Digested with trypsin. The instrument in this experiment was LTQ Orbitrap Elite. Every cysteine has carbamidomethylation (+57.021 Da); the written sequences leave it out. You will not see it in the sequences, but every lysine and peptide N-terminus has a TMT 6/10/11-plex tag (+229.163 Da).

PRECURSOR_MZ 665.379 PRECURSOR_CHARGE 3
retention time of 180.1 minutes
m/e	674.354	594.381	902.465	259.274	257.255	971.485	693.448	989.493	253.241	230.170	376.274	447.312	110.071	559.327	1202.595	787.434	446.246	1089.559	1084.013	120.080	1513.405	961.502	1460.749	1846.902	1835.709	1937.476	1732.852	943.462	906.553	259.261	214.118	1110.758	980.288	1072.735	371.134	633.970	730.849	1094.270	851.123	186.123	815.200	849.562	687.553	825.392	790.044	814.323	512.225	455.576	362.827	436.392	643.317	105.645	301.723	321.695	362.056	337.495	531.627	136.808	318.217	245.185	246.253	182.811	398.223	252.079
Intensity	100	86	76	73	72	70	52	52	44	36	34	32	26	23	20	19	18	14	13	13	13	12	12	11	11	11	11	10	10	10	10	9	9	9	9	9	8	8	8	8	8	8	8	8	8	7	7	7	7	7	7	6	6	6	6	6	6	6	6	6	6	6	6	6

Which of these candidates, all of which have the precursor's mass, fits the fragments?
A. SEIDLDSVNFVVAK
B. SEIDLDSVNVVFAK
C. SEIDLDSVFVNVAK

B fits best. b and y ions with a match: 10 for A, 12 for B and 9 for C.

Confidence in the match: 0.99
Peak labels:
mz,ion
674.354,b4
594.381,y3
902.465,b6
971.485,b7-18
693.448,y4
989.493,b7
230.170,intact tag
376.274,y1
447.312,y2
559.327,b3
1202.595,b9
787.434,b5
446.246,b2
120.080,Imm-F
961.502,a7
906.553,y6
214.118,internal VN
186.123,internal VN-28